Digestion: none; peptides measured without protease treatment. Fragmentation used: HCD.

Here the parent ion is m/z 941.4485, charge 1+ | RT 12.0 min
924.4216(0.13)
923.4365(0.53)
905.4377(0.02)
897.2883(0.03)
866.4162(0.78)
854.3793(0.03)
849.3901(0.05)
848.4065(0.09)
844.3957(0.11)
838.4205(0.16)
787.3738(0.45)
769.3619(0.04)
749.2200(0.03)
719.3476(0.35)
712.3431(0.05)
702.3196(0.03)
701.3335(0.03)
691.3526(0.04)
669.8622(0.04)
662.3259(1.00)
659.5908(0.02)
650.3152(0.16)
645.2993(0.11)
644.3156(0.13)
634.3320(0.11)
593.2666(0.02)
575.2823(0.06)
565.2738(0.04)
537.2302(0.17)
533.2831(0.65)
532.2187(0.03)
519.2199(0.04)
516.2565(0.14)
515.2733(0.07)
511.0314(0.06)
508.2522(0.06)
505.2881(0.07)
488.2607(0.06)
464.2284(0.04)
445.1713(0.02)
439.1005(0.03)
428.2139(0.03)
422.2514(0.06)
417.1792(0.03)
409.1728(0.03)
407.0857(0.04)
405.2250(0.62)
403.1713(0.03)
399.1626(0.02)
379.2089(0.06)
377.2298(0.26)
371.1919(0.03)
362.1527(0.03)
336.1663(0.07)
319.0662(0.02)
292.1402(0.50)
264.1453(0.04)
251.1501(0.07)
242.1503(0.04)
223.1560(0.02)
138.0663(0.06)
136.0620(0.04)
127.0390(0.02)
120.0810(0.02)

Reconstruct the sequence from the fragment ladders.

The precursor ion (m/z 941.4485, charge 1+) has a neutral mass of 940.441 Da.

For the y series, read from the C-terminus and start from water plus a proton (19.018):
y? 409.1728: +390.1550 = an open gap
y? 537.2302: +128.0574 = Q
y? 650.3152: +113.0850 = L/I
y? 787.3738: +137.0586 = H
y? 844.3957: +57.0219 = G
Interval from the last y ion to the full peptide (MH+): 97.05 = P

Series: b; read from: N-terminus; start: a proton (1.007):
b? 292.1402: +291.1329 = maybe Q + Y; order not shown
b? 405.2250: +113.0848 = L/I
b? 533.2831: +128.0581 = Q
b? 662.3259: +129.0428 = E
b? 719.3476: +57.0217 = G
b? 866.4162: +147.0686 = F
From the last b ion up to MH+ less water: 57.02 = G

So the match is PGHLQEGFG, and its mass works out to 940.440 Da. Telling L from I takes more than these masses.

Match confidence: 99%
Fragment matches:
120.08 imm F
223.16 internal HL-28
242.15 internal LQ
251.15 internal HL
264.15 a3
292.14 b3
371.19 internal LQE
377.23 a4
379.21 internal HLQ
405.23 b4
409.17 y4
428.21 internal LQEG
505.29 a5
508.25 internal HLQE
515.27 b5-18
516.26 b5-17
519.22 y5-18
533.28 b5
537.23 y5
634.33 a6
644.32 b6-18
645.30 b6-17
650.32 y6
662.33 b6
691.35 a7
701.33 b7-18
702.32 b7-17
719.35 b7
769.36 y7-18
787.37 y7
838.42 a8
844.40 y8
848.41 b8-18
849.39 b8-17
866.42 b8
923.44 prec-18
924.42 prec-17